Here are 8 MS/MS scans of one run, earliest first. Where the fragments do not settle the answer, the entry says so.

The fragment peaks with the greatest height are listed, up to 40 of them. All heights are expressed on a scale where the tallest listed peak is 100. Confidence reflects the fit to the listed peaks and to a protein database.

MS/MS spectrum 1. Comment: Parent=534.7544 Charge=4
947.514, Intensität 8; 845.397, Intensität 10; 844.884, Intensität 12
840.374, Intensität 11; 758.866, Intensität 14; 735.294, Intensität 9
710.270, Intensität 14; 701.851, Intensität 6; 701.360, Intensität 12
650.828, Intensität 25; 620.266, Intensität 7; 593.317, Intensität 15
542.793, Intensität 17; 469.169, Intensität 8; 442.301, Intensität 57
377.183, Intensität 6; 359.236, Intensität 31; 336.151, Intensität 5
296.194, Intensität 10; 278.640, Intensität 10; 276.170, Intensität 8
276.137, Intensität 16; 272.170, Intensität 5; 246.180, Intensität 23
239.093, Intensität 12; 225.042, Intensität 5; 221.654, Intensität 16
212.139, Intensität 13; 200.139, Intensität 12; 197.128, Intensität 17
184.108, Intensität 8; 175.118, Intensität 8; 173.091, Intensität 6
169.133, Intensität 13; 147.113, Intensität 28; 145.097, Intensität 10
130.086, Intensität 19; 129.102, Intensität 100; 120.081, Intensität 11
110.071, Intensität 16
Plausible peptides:
- M(ox)KTAGDDTDTHDDFKPVVK [near certain]
Precursor mass error: +2.1 ppm
Cleavage: one end was not made by the enzyme
What each peak is:
947.514, Intensität 8 = y_8; 845.397, Intensität 10 = n/a; 844.884, Intensität 12 = y_15 2+
840.374, Intensität 11 = n/a; 758.866, Intensität 14 = y_13 2+; 735.294, Intensität 9 = b_7
710.270, Intensität 14 = b_13 2+; 701.851, Intensität 6 = n/a; 701.360, Intensität 12 = y_12 2+
650.828, Intensität 25 = y_11 2+; 620.266, Intensität 7 = b_6; 593.317, Intensität 15 = y_10 2+
542.793, Intensität 17 = y_9 2+; 469.169, Intensität 8 = int(DTHD); 442.301, Intensität 57 = y_4
377.183, Intensität 6 = b_3; 359.236, Intensität 31 = y_6 2+; 336.151, Intensität 5 = n/a
296.194, Intensität 10 = int(PVV); 278.640, Intensität 10 = n/a; 276.170, Intensität 8 = int(FK)
276.137, Intensität 16 = b_2; 272.170, Intensität 5 = n/a; 246.180, Intensität 23 = y_2
239.093, Intensität 12 = n/a; 225.042, Intensität 5 = n/a; 221.654, Intensität 16 = y_4 2+
212.139, Intensität 13 = b_2-CH4SO; 200.139, Intensität 12 = n/a; 197.128, Intensität 17 = int(PV)
184.108, Intensität 8 = n/a; 175.118, Intensität 8 = n/a; 173.091, Intensität 6 = int(TA)
169.133, Intensität 13 = int(PV-CO); 147.113, Intensität 28 = y_1; 145.097, Intensität 10 = int(TA-CO)
130.086, Intensität 19 = y_1-NH3; 129.102, Intensität 100 = y_1-H2O; 120.081, Intensität 11 = imm F
110.071, Intensität 16 = imm H

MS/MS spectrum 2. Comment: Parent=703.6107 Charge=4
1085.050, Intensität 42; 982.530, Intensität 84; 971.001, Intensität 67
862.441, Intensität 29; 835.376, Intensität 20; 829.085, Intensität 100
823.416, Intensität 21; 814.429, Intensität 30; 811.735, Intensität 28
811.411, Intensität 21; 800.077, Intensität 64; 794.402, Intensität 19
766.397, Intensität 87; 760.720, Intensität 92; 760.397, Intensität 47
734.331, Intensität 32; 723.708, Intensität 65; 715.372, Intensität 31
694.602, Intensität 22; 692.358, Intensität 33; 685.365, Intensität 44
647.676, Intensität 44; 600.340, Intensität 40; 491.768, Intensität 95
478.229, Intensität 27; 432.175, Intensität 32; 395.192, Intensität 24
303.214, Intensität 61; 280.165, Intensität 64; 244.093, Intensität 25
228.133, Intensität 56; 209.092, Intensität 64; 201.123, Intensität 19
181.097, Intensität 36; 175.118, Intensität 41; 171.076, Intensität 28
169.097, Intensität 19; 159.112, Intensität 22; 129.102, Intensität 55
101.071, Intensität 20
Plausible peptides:
- EPVSTQDISDVQKGESKPAVDAPEKR picked at isotope +1 [near certain]
What each peak is:
1085.050, Intensität 42 = y_20 2+; 982.530, Intensität 84 = y_9; 971.001, Intensität 67 = y_18 2+
862.441, Intensität 29 = n/a; 835.376, Intensität 20 = n/a; 829.085, Intensität 100 = y_23 3+
823.416, Intensität 21 = n/a; 814.429, Intensität 30 = n/a; 811.735, Intensität 28 = n/a
811.411, Intensität 21 = n/a; 800.077, Intensität 64 = y_22 3+; 794.402, Intensität 19 = n/a
766.397, Intensität 87 = y_21 3+; 760.720, Intensität 92 = n/a; 760.397, Intensität 47 = n/a
734.331, Intensität 32 = n/a; 723.708, Intensität 65 = y_20 3+; 715.372, Intensität 31 = y_6
694.602, Intensität 22 = n/a; 692.358, Intensität 33 = y_13 2+; 685.365, Intensität 44 = y_19 3+
647.676, Intensität 44 = y_18 3+; 600.340, Intensität 40 = y_5; 491.768, Intensität 95 = y_9 2+
478.229, Intensität 27 = n/a; 432.175, Intensität 32 = int(STQD); 395.192, Intensität 24 = b_4-H2O
303.214, Intensität 61 = y_2; 280.165, Intensität 64 = n/a; 244.093, Intensität 25 = int(QD)
228.133, Intensität 56 = int(VQ); 209.092, Intensität 64 = b_2-H2O; 201.123, Intensität 19 = int(IS)
181.097, Intensität 36 = n/a; 175.118, Intensität 41 = y_1; 171.076, Intensität 28 = n/a
169.097, Intensität 19 = int(PA); 159.112, Intensität 22 = n/a; 129.102, Intensität 55 = n/a
101.071, Intensität 20 = imm Q

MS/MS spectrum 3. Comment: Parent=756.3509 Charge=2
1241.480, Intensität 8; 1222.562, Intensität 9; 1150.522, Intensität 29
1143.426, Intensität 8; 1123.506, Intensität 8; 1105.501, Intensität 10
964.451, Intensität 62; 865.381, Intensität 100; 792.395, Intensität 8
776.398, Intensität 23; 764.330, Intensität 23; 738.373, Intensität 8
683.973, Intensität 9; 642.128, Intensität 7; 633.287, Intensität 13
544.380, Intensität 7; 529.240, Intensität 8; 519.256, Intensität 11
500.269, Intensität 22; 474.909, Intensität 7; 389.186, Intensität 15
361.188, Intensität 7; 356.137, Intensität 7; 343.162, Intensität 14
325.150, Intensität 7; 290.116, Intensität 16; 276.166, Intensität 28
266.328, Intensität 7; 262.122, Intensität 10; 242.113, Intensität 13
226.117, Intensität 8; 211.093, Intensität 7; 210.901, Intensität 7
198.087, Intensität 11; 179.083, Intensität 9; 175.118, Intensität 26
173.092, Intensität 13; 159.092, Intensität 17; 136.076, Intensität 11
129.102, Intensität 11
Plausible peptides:
- ATSTWVTMNQDTR picked at isotope +1 [near certain]
Protein: Acyl-[acyl-carrier-protein] hydrolase (AXG93_203s1100, A0A176VLY6)
What each peak is:
1241.480, Intensität 8 = n/a; 1222.562, Intensität 9 = n/a; 1150.522, Intensität 29 = y_9
1143.426, Intensität 8 = n/a; 1123.506, Intensität 8 = n/a; 1105.501, Intensität 10 = n/a
964.451, Intensität 62 = y_8; 865.381, Intensität 100 = y_7; 792.395, Intensität 8 = n/a
776.398, Intensität 23 = n/a; 764.330, Intensität 23 = y_6; 738.373, Intensität 8 = n/a
683.973, Intensität 9 = n/a; 642.128, Intensität 7 = n/a; 633.287, Intensität 13 = y_5
544.380, Intensität 7 = n/a; 529.240, Intensität 8 = b_5-H2O; 519.256, Intensität 11 = y_4
500.269, Intensität 22 = n/a; 474.909, Intensität 7 = n/a; 389.186, Intensität 15 = n/a
361.188, Intensität 7 = n/a; 356.137, Intensität 7 = n/a; 343.162, Intensität 14 = b_4-H2O
325.150, Intensität 7 = n/a; 290.116, Intensität 16 = n/a; 276.166, Intensität 28 = y_2
266.328, Intensität 7 = n/a; 262.122, Intensität 10 = n/a; 242.113, Intensität 13 = b_3-H2O
226.117, Intensität 8 = n/a; 211.093, Intensität 7 = n/a; 210.901, Intensität 7 = n/a
198.087, Intensität 11 = n/a; 179.083, Intensität 9 = n/a; 175.118, Intensität 26 = y_1
173.092, Intensität 13 = b_2; 159.092, Intensität 17 = imm W; 136.076, Intensität 11 = n/a
129.102, Intensität 11 = n/a

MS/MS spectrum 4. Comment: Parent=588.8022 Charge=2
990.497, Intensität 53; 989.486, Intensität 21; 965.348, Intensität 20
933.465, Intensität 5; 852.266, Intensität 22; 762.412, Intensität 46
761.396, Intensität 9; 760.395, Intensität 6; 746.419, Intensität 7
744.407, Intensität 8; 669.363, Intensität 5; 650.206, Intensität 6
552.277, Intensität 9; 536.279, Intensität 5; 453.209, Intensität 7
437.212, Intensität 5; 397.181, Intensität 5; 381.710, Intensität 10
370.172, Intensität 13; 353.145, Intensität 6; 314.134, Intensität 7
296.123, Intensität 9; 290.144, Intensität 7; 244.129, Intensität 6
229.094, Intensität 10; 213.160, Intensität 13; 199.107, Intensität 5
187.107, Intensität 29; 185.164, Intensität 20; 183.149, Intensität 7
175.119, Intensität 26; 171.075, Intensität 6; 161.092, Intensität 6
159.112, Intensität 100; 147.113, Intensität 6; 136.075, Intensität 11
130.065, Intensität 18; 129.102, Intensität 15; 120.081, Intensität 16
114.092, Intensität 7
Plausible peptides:
- SVGGNP(ox)IVFDR [likely]
What each peak is:
990.497, Intensität 53 = y_9; 989.486, Intensität 21 = n/a; 965.348, Intensität 20 = n/a
933.465, Intensität 5 = y_8; 852.266, Intensität 22 = n/a; 762.412, Intensität 46 = y_6
761.396, Intensität 9 = n/a; 760.395, Intensität 6 = n/a; 746.419, Intensität 7 = n/a
744.407, Intensität 8 = y_6-H2O; 669.363, Intensität 5 = n/a; 650.206, Intensität 6 = n/a
552.277, Intensität 9 = n/a; 536.279, Intensität 5 = y_4; 453.209, Intensität 7 = n/a
437.212, Intensität 5 = y_3; 397.181, Intensität 5 = b_5-H2O; 381.710, Intensität 10 = y_6 2+
370.172, Intensität 13 = n/a; 353.145, Intensität 6 = n/a; 314.134, Intensität 7 = n/a
296.123, Intensität 9 = n/a; 290.144, Intensität 7 = y_2; 244.129, Intensität 6 = b_3
229.094, Intensität 10 = int(GGN); 213.160, Intensität 13 = int(IV); 199.107, Intensität 5 = n/a
187.107, Intensität 29 = b_2; 185.164, Intensität 20 = int(IV-CO); 183.149, Intensität 7 = n/a
175.119, Intensität 26 = y_1; 171.075, Intensität 6 = n/a; 161.092, Intensität 6 = n/a
159.112, Intensität 100 = a_2; 147.113, Intensität 6 = n/a; 136.075, Intensität 11 = n/a
130.065, Intensität 18 = n/a; 129.102, Intensität 15 = n/a; 120.081, Intensität 16 = imm F
114.092, Intensität 7 = n/a

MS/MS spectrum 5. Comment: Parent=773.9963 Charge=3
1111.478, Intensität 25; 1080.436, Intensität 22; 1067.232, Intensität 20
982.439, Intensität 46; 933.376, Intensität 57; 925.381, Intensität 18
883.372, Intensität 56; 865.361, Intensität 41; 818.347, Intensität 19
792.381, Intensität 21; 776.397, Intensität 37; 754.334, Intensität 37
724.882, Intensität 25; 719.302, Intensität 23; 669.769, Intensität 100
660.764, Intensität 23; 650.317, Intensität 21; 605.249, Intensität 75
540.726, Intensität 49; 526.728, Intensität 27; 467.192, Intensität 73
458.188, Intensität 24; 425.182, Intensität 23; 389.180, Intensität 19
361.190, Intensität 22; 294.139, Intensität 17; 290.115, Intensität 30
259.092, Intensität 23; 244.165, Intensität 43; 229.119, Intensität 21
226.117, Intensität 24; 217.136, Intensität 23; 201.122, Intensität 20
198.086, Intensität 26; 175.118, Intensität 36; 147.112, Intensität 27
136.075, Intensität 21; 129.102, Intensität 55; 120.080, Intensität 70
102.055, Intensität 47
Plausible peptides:
- GTDHHGAAADFEEVEEVTT(ph)PK [likely]
- GTDHHGAAADFEEVEEVT(ph)TPK [long shot]
Positional isomers that this scan does not fully resolve.
What each peak is for the leading candidate:
1111.478, Intensität 25 = y_9; 1080.436, Intensität 22 = b_11; 1067.232, Intensität 20 = n/a
982.439, Intensität 46 = y_8; 933.376, Intensität 57 = b_10; 925.381, Intensität 18 = n/a
883.372, Intensität 56 = y_7; 865.361, Intensität 41 = y_7-H2O; 818.347, Intensität 19 = b_9
792.381, Intensität 21 = n/a; 776.397, Intensität 37 = n/a; 754.334, Intensität 37 = y_6
724.882, Intensität 25 = n/a; 719.302, Intensität 23 = b_14 2+; 669.769, Intensität 100 = b_13 2+
660.764, Intensität 23 = b_13-H2O 2+; 650.317, Intensität 21 = n/a; 605.249, Intensität 75 = n/a
540.726, Intensität 49 = b_11 2+; 526.728, Intensität 27 = n/a; 467.192, Intensität 73 = b_10 2+
458.188, Intensität 24 = b_10-H2O 2+; 425.182, Intensität 23 = y_3; 389.180, Intensität 19 = n/a
361.190, Intensität 22 = n/a; 294.139, Intensität 17 = n/a; 290.115, Intensität 30 = n/a
259.092, Intensität 23 = int(EE); 244.165, Intensität 43 = y_2; 229.119, Intensität 21 = int(EV)
226.117, Intensität 24 = n/a; 217.136, Intensität 23 = n/a; 201.122, Intensität 20 = int(VT)
198.086, Intensität 26 = n/a; 175.118, Intensität 36 = n/a; 147.112, Intensität 27 = y_1
136.075, Intensität 21 = n/a; 129.102, Intensität 55 = y_1-H2O; 120.080, Intensität 70 = imm F
102.055, Intensität 47 = imm E

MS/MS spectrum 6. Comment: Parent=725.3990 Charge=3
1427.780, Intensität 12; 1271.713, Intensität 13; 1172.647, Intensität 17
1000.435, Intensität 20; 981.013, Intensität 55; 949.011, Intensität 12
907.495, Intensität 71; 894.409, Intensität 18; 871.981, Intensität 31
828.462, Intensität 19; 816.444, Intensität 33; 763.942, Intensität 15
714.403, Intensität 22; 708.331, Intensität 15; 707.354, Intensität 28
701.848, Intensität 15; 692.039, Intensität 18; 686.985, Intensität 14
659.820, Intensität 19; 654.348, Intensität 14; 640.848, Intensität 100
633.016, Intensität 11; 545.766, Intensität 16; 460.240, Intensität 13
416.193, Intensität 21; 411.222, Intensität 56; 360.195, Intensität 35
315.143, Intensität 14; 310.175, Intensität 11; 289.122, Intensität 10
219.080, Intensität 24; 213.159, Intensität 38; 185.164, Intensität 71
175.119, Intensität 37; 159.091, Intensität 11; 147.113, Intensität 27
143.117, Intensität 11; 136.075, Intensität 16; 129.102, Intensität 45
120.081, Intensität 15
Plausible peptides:
- VIM(ox)ASEVGVVDIKPEEVSKK picked at isotope +1 [near certain]
What each peak is:
1427.780, Intensität 12 = n/a; 1271.713, Intensität 13 = y_11; 1172.647, Intensität 17 = y_10
1000.435, Intensität 20 = n/a; 981.013, Intensität 55 = y_18 2+; 949.011, Intensität 12 = y_18-CH4SO 2+
907.495, Intensität 71 = y_17 2+; 894.409, Intensität 18 = n/a; 871.981, Intensität 31 = y_16 2+
828.462, Intensität 19 = y_15 2+; 816.444, Intensität 33 = y_7; 763.942, Intensität 15 = y_14 2+
714.403, Intensität 22 = y_13 2+; 708.331, Intensität 15 = n/a; 707.354, Intensität 28 = n/a
701.848, Intensität 15 = n/a; 692.039, Intensität 18 = y_19 3+; 686.985, Intensität 14 = n/a
659.820, Intensität 19 = n/a; 654.348, Intensität 14 = y_18 3+; 640.848, Intensität 100 = n/a
633.016, Intensität 11 = n/a; 545.766, Intensität 16 = n/a; 460.240, Intensität 13 = n/a
416.193, Intensität 21 = n/a; 411.222, Intensität 56 = n/a; 360.195, Intensität 35 = b_3
315.143, Intensität 14 = n/a; 310.175, Intensität 11 = n/a; 289.122, Intensität 10 = n/a
219.080, Intensität 24 = int(M(ox)A); 213.159, Intensität 38 = b_2; 185.164, Intensität 71 = a_2
175.119, Intensität 37 = n/a; 159.091, Intensität 11 = n/a; 147.113, Intensität 27 = y_1
143.117, Intensität 11 = n/a; 136.075, Intensität 16 = n/a; 129.102, Intensität 45 = y_1-H2O
120.081, Intensität 15 = n/a

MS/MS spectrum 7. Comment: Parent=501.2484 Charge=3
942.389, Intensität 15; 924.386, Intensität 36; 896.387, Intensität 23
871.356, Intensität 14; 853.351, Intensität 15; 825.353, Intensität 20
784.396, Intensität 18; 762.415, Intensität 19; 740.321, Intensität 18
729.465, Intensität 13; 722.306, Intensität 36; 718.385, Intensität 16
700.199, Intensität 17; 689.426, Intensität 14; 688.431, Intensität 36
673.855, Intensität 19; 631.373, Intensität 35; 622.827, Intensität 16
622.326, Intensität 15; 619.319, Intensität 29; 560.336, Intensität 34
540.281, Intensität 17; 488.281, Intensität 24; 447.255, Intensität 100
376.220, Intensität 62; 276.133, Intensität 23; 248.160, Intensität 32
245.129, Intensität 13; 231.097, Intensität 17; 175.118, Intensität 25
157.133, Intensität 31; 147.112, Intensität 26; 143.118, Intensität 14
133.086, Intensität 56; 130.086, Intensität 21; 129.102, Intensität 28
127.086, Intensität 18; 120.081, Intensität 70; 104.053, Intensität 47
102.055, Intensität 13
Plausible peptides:
- EEFQLAMALAGATK + a sodium ion in place of a proton (+21.982 Da) (site open) [very likely]
What each peak is:
942.389, Intensität 15 = b_8; 924.386, Intensität 36 = b_8-H2O; 896.387, Intensität 23 = n/a
871.356, Intensität 14 = b_7; 853.351, Intensität 15 = b_7-H2O; 825.353, Intensität 20 = n/a
784.396, Intensität 18 = n/a; 762.415, Intensität 19 = y_8; 740.321, Intensität 18 = b_6
729.465, Intensität 13 = n/a; 722.306, Intensität 36 = b_6-H2O; 718.385, Intensität 16 = n/a
700.199, Intensität 17 = n/a; 689.426, Intensität 14 = n/a; 688.431, Intensität 36 = n/a
673.855, Intensität 19 = n/a; 631.373, Intensität 35 = y_7; 622.827, Intensität 16 = n/a
622.326, Intensität 15 = n/a; 619.319, Intensität 29 = n/a; 560.336, Intensität 34 = y_6
540.281, Intensität 17 = n/a; 488.281, Intensität 24 = n/a; 447.255, Intensität 100 = y_5
376.220, Intensität 62 = y_4; 276.133, Intensität 23 = int(FQ); 248.160, Intensität 32 = y_2
245.129, Intensität 13 = n/a; 231.097, Intensität 17 = n/a; 175.118, Intensität 25 = n/a
157.133, Intensität 31 = n/a; 147.112, Intensität 26 = y_1; 143.118, Intensität 14 = n/a
133.086, Intensität 56 = n/a; 130.086, Intensität 21 = y_1-NH3; 129.102, Intensität 28 = y_1-H2O
127.086, Intensität 18 = n/a; 120.081, Intensität 70 = imm F; 104.053, Intensität 47 = imm M
102.055, Intensität 13 = imm E

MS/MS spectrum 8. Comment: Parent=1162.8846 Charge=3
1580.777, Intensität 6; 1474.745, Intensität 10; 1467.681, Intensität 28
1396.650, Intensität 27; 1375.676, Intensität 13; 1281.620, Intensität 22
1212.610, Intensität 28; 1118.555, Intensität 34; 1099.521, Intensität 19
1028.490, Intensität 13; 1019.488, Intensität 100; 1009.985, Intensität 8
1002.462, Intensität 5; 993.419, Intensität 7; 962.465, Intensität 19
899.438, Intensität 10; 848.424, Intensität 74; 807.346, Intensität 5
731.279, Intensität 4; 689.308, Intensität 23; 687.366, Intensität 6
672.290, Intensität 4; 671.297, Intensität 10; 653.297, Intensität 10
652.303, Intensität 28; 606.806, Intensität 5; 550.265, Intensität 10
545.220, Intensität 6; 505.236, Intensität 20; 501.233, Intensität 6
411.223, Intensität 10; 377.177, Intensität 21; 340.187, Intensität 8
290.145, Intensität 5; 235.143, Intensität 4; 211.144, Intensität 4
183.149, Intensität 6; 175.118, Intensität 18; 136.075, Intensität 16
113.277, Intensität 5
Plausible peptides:
- KNEESTPIEALYVDDSNLADYVGNPVFQSDR picked at isotope +1 [near certain]
What each peak is:
1580.777, Intensität 6 = y_14; 1474.745, Intensität 10 = b_13; 1467.681, Intensität 28 = y_13
1396.650, Intensität 27 = y_12; 1375.676, Intensität 13 = b_12; 1281.620, Intensität 22 = y_11
1212.610, Intensität 28 = b_11; 1118.555, Intensität 34 = y_10; 1099.521, Intensität 19 = b_10
1028.490, Intensität 13 = b_9; 1019.488, Intensität 100 = y_9; 1009.985, Intensität 8 = b_18 2+
1002.462, Intensität 5 = y_9-NH3; 993.419, Intensität 7 = n/a; 962.465, Intensität 19 = y_8
899.438, Intensität 10 = b_8; 848.424, Intensität 74 = y_7; 807.346, Intensität 5 = n/a
731.279, Intensität 4 = n/a; 689.308, Intensität 23 = b_6; 687.366, Intensität 6 = int(PIEALY)
672.290, Intensität 4 = n/a; 671.297, Intensität 10 = b_6-H2O; 653.297, Intensität 10 = n/a
652.303, Intensität 28 = y_5; 606.806, Intensität 5 = b_11 2+; 550.265, Intensität 10 = b_10 2+
545.220, Intensität 6 = n/a; 505.236, Intensität 20 = y_4; 501.233, Intensität 6 = b_4
411.223, Intensität 10 = int(PIEA); 377.177, Intensität 21 = y_3; 340.187, Intensität 8 = int(PIE)
290.145, Intensität 5 = y_2; 235.143, Intensität 4 = n/a; 211.144, Intensität 4 = int(PI)
183.149, Intensität 6 = int(PI-CO); 175.118, Intensität 18 = y_1; 136.075, Intensität 16 = imm Y
113.277, Intensität 5 = n/a

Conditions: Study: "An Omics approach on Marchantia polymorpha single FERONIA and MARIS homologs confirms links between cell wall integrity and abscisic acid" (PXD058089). The analysed material came from Marchantia polymorpha. Recorded for this sample: run type: fraction series; material: thallus with rhizoids; pooled conditions: Tak-1, Tak-2, Mpfer-1, Mpmri-1; extract: strong cation exchange fractionation; fraction: SCX fraction 7. Digestion protease: trypsin. Fragment spectra were generated by HCD and measured on Q Exactive Plus.